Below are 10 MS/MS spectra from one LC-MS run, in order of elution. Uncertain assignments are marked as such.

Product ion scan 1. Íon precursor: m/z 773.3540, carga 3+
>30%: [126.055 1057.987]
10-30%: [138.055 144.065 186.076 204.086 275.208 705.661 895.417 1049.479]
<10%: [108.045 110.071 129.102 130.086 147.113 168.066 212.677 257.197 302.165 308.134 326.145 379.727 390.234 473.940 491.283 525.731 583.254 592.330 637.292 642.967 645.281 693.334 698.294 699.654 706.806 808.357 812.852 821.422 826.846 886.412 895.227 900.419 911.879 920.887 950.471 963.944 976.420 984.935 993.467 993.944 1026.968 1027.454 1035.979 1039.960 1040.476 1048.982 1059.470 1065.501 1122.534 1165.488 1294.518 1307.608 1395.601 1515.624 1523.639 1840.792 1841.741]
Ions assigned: 147.113: y1 +K | 275.208: y2 +K | 390.234: y3 +D | 491.283: y4 +T | 592.330: y5 +T | 821.422: y7 +TQ | 950.471: y8 +E | 1065.501: y9 +D | 1122.534: y10 +G | 1307.608: y12 +NA | 895.417: y16^2+ | 963.944: y17^2+ +H | 642.967: y17^3+ | 326.145: b3 +TSH | 693.334: b6 +PNR | 808.357: b7 +D | 993.467: b9 +NA | 525.731: b10^2+ +G | 1165.488: b11 +D | 583.254: b11^2+ | 1294.518: b12 +E | 1395.601: b13 +T | 698.294: b13^2+ | 1523.639: b14 +Q | 812.852: b15^2+ +T | 1840.792: b17 +TD | 920.887: b17^2+ | 984.935: b18^2+ +K | 129.102: y1-18 | 130.086: y1-17 | 257.197: y2-18 | 886.412: y16-18^2+ | 308.134: b3-18 | 976.420: b9-17 | 911.879: b17-18^2+ | 138.055: HexNAc fragment | 144.065: HexNAc fragment | 168.066: HexNAc-2H2O | 186.076: HexNAc-H2O | 204.086: HexNAc | 705.661: Y0^3+ | 1057.987: Y0^2+ | 110.071: imm H
Possible peptides:
#1 TSHPNRDNAGDETQTTDKK + O-linked sugar of composition HexNAc1 (+203.079 Da) (site open) (confidence 90%)

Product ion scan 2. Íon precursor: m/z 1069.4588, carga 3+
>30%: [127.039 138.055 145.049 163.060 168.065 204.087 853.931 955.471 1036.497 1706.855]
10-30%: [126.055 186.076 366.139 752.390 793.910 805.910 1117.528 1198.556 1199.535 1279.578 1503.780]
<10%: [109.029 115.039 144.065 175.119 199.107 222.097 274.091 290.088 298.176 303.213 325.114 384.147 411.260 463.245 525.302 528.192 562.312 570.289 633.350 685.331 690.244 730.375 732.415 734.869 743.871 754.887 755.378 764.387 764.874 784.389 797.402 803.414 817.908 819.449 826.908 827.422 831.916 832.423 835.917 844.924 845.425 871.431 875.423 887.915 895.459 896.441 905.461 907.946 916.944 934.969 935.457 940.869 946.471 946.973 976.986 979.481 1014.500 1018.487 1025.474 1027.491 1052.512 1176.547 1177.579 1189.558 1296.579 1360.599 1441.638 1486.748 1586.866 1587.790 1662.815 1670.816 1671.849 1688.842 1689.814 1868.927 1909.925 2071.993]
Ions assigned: 175.119: y1 +R | 303.213: y2 +K | 463.245: y3 +C(+57.02) | 562.312: y4 +V | 633.350: y5 +A | 732.415: y6 +V | 819.449: y7 +S | 979.481: y8 +C(+57.02) | 199.107: b2 +TP | 298.176: b3 +V | 411.260: b4 +L | 525.302: b5 +N | 685.331: b6 +C(+57.02) | 871.431: b8 +SV | 138.055: HexNAc fragment | 144.065: HexNAc fragment | 168.065: HexNAc-2H2O | 186.076: HexNAc-H2O | 204.087: HexNAc | 366.139: HexHexNAc | 528.192: Hex2HexNAc | 752.390: Y0^2+ | 853.931: Y1^2+ | 955.471: Y2^2+ | 1036.497: Y3^2+ | 1117.528: Y4^2+ | 1198.556: Y5^2+ | 1503.780: Y0 | 1706.855: Y1 | 1909.925: Y2 | 2071.993: Y3
Possible peptides:
#1 TPVLN(+1702.58)C(+57.02)SVAVC(+57.02)KR (confidence 90%)

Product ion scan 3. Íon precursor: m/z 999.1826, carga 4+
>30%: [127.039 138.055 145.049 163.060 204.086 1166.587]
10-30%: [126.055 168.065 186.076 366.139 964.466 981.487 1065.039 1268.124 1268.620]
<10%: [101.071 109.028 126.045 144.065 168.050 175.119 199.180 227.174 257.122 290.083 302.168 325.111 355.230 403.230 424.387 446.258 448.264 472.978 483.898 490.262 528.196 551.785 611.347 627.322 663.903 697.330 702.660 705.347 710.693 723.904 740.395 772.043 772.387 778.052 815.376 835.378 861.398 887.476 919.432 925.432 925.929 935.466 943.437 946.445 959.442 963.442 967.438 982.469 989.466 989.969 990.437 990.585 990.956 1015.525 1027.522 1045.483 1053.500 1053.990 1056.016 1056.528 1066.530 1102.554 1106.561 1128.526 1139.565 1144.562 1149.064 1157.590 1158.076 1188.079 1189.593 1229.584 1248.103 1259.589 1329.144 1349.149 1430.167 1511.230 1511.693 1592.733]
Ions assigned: 175.119: y1 +R | 403.230: y3 +VE | 490.262: y4 +S | 627.322: y5 +H | 740.395: y6 +L | 887.476: y7 +F | 1015.525: y8 +Q | 1102.554: y9 +S | 551.785: y9^2+ | 1189.593: y10 +S | 227.174: b2 +LL | 355.230: b3 +Q | 611.347: b5 +QQ | 1027.522: b9 | 815.376: y14-17^2+ | 943.437: y16-17^2+ | 199.180: a2 | 138.055: HexNAc fragment | 144.065: HexNAc fragment | 168.065: HexNAc-2H2O | 186.076: HexNAc-H2O | 204.086: HexNAc | 366.139: HexHexNAc | 528.196: Hex2HexNAc | 778.052: Y1^3+ | 1065.039: Y0^2+ | 1166.587: Y1^2+ | 1268.124: Y2^2+ | 1349.149: Y3^2+ | 1430.167: Y4^2+ | 257.122: int(QQ) | 101.071: imm Q | 1268.620: Y2^2+ 13C
Possible peptides:
#1 LLQQQSN(+1864.63)QSSQFLHSVER (confidence 90%)

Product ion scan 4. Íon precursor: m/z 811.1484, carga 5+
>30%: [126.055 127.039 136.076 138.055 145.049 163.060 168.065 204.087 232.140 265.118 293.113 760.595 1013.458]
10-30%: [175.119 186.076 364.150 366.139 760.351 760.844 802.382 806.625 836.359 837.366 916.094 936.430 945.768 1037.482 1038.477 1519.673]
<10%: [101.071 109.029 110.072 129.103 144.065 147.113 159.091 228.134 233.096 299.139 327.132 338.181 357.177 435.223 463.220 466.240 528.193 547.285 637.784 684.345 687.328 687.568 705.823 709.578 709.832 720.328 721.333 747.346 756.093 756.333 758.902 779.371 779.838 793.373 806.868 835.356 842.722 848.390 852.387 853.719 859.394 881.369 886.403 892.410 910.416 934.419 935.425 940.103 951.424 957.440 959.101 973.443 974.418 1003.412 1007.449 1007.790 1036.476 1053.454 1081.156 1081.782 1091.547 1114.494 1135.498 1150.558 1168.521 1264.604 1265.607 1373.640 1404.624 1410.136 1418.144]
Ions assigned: 175.119: y1 +R | 232.140: y2 +G | 547.285: y5 +SID | 684.345: y6 +H | 957.440: y9 +GSE | 779.838: y15^2+ | 848.390: y23^3+ | 293.113: b2 +YE | 364.150: b3 +A | 463.220: b4 +V | 1091.547: b9 | 1053.454: y10-18 | 1168.521: y11-18 | 1114.494: y20-17^2+ | 687.328: b6-17 | 265.118: a2 | 435.223: a4 | 138.055: HexNAc fragment | 144.065: HexNAc fragment | 168.065: HexNAc-2H2O | 186.076: HexNAc-H2O | 204.087: HexNAc | 366.139: HexHexNAc | 528.193: Hex2HexNAc | 709.578: Y0^4+ | 760.351: Y1^4+ | 945.768: Y0^3+ | 1013.458: Y1^3+ | 1081.156: Y2^3+ | 1418.144: Y0^2+ | 1519.673: Y1^2+ | 228.134: int(VQ) | 338.181: int(HSI) | 101.071: imm Q | 110.072: imm H | 136.076: imm Y | 159.091: imm W | 709.832: Y0^4+ 13C
Possible peptides:
#1 YEAVQLHLHWSNGNDN(+1216.42)GSEHSIDGR (confidence 90%)

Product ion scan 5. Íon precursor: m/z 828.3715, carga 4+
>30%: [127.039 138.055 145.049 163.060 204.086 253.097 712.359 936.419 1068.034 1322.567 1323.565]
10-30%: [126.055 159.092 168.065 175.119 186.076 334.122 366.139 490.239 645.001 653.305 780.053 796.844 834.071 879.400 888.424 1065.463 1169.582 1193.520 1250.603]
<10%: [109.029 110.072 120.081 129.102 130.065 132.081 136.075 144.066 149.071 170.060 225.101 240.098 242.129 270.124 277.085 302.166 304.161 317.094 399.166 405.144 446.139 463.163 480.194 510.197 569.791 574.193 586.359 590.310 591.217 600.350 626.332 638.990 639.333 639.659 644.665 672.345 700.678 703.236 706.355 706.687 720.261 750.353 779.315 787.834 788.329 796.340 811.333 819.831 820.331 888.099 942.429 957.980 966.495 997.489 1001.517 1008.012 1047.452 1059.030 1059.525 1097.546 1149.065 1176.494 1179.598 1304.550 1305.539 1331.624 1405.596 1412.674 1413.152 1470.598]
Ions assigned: 175.119: y1 +R | 888.424: b8 | 1001.517: b9 +L | 569.791: b10^2+ +H | 626.332: b11^2+ +L | 138.055: HexNAc fragment | 144.066: HexNAc fragment | 168.065: HexNAc-2H2O | 186.076: HexNAc-H2O | 204.086: HexNAc | 366.139: HexHexNAc | 644.665: Y0^3+ | 712.359: Y1^3+ | 780.053: Y2^3+ | 834.071: Y3^3+ | 966.495: Y0^2+ | 1068.034: Y1^2+ | 1169.582: Y2^2+ | 1250.603: Y3^2+ | 1331.624: Y4^2+ | 110.072: imm H | 120.081: imm F | 645.001: Y0^3+ 13C
Possible peptides:
#1 RNPSANTFLHLN(+1378.48)ASSFR (confidence 90%)

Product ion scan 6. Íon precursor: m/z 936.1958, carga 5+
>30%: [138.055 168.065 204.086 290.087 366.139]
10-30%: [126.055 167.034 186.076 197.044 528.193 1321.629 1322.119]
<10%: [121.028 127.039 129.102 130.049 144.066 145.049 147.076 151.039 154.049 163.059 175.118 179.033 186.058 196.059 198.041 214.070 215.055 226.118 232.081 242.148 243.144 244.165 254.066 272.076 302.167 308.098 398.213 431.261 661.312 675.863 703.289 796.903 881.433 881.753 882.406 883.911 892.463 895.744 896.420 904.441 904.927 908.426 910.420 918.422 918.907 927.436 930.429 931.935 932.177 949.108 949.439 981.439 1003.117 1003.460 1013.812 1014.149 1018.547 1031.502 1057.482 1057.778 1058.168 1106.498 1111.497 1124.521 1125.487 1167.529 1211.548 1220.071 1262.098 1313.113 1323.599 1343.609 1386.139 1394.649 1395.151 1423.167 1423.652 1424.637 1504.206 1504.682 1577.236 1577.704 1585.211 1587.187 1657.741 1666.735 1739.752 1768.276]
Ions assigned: 398.213: y3 +HNK | 1031.502: y8 | 910.420: b7 | 981.439: b8 +A | 129.102: y1-18 | 243.144: y2-18 | 138.055: HexNAc fragment | 144.066: HexNAc fragment | 168.065: HexNAc-2H2O | 186.076: HexNAc-H2O | 204.086: HexNAc | 290.087: NeuGc-H2O | 308.098: NeuGc | 366.139: HexHexNAc | 528.193: Hex2HexNAc | 661.312: Y1^4+ | 881.433: Y1^3+ | 949.108: Y2^3+ | 1003.117: Y3^3+ | 1220.071: Y0^2+ | 1321.629: Y1^2+ | 1394.649: Y1+Fuc^2+ | 1423.167: Y2^2+ | 1504.206: Y3^2+ | 1585.211: Y4^2+ | 949.439: Y2^3+ 13C | 1003.460: Y3^3+ 13C | 1395.151: Y1+Fuc^2+ 13C
Possible peptides:
#1 EDRPFHQAVVN(+2237.78)DTQAFWHNK (confidence 90%)

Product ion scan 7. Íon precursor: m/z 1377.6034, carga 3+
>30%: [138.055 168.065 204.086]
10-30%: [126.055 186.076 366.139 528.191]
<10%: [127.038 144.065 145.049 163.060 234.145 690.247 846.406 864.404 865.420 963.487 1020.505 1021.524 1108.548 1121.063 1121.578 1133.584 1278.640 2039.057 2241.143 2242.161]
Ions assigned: none made
Possible peptides: not identified

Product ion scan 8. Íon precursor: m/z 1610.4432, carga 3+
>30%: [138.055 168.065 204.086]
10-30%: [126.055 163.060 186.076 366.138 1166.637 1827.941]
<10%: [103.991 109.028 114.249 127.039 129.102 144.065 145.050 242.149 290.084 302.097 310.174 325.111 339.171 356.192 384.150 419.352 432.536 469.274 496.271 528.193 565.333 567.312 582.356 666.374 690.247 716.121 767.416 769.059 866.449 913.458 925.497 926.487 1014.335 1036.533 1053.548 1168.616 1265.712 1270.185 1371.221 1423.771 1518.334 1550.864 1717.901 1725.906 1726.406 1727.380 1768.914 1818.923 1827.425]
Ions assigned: 310.174: y2 +YK | 496.271: y4 +SV | 567.312: y5 +A | 666.374: y6 +V | 767.416: y7 +T | 925.497: y9 +GT | 1053.548: y10 +Q | 1166.637: y11 +L | 1265.712: y12 +V | 1423.771: y14 +GT | 242.149: b2 +IQ | 356.192: b3 +N | 469.274: b4 +I | 582.356: b5 +L | 913.458: b8 +SED | 1550.864: b14 | 129.102: y1-18 | 1036.533: y10-17 | 339.171: b3-17 | 565.333: b5-17 | 138.055: HexNAc fragment | 144.065: HexNAc fragment | 168.065: HexNAc-2H2O | 186.076: HexNAc-H2O | 204.086: HexNAc | 366.138: HexHexNAc | 528.193: Hex2HexNAc | 1725.906: Y0^2+ | 1827.425: Y1^2+
Possible peptides:
#1 IQNILSEDPKITVVYAEN(+1378.48)GTVLQGTTVASVYK (confidence 90%)

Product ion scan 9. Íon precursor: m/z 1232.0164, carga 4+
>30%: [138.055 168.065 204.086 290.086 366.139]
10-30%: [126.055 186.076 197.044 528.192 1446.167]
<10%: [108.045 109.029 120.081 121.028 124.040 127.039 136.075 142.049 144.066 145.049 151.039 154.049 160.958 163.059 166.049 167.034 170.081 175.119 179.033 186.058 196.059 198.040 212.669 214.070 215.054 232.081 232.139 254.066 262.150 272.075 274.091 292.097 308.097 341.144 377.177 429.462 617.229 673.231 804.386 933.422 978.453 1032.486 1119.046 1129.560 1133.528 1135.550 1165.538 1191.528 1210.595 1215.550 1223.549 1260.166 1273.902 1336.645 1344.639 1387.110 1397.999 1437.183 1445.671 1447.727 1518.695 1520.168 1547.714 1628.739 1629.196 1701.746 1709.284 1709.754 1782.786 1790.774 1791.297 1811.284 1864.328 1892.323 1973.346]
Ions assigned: 175.119: y1 +R | 262.150: y2 +S | 377.177: y3 +D | 804.386: y7 | 933.422: y8 +E | 1032.486: y9 +V | 1133.528: y10 +T | 1165.538: y19^2+ | 978.453: b8 | 138.055: HexNAc fragment | 144.066: HexNAc fragment | 168.065: HexNAc-2H2O | 186.076: HexNAc-H2O | 204.086: HexNAc | 290.086: NeuGc-H2O | 308.097: NeuGc | 366.139: HexHexNAc | 528.192: Hex2HexNAc | 1445.671: Y1^2+ | 1518.695: Y1+Fuc^2+ | 1709.284: Y4^2+ | 136.075: imm Y | 1446.167: Y1^2+ 13C
Possible peptides:
#1 ELDRETYAWYN(+2237.78)LTVEANELDSR (confidence 90%)

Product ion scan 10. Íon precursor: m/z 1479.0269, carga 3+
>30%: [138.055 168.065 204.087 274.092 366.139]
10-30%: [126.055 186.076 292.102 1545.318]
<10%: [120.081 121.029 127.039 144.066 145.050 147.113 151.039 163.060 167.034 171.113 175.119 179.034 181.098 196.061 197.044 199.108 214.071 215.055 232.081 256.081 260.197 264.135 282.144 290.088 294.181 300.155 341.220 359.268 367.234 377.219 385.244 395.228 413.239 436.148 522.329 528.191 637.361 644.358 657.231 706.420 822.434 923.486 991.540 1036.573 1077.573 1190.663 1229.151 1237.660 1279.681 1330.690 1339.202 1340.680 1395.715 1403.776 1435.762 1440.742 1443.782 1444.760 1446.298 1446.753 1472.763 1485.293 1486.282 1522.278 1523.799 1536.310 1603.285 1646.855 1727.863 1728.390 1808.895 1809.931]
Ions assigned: 147.113: y1 +K | 260.197: y2 +I | 359.268: y3 +V | 522.329: y4 +Y | 637.361: y5 +D | 822.434: y7 +GQ | 923.486: y8 +T | 1036.573: y9 +L | 1809.931: y16 | 1237.660: y22^2+ | 199.108: b2 +TP | 300.155: b3 +T | 413.239: b4 +L | 706.420: b7 +PPV | 1077.573: b10 +SFH | 1190.663: b11 +L | 1403.776: b14 +GGV | 1279.681: y11-18 | 1229.151: y22-17^2+ | 181.098: b2-18 | 282.144: b3-18 | 395.228: b4-18 | 171.113: a2 | 385.244: a4 | 138.055: HexNAc fragment | 144.066: HexNAc fragment | 168.065: HexNAc-2H2O | 186.076: HexNAc-H2O | 204.087: HexNAc | 274.092: NeuAc-H2O | 292.102: NeuAc | 366.139: HexHexNAc | 528.191: Hex2HexNAc | 657.231: HexHexNAcNeuAc | 1443.782: Y0^2+ | 1545.318: Y1^2+ | 1646.855: Y2^2+ | 1727.863: Y3^2+ | 1808.895: Y4^2+ | 294.181: int(PPV) | 120.081: imm F
Possible peptides:
#1 TPTLPPVSFHLGGVWFN(+1548.54)LTGQDYVIK (confidence 90%)

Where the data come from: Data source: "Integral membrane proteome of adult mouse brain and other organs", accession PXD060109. The sample was taken from Mus musculus. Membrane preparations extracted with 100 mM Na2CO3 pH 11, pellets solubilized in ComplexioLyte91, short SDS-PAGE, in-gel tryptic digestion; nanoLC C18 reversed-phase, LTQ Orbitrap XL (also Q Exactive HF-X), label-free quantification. The enzyme used for digestion was trypsin.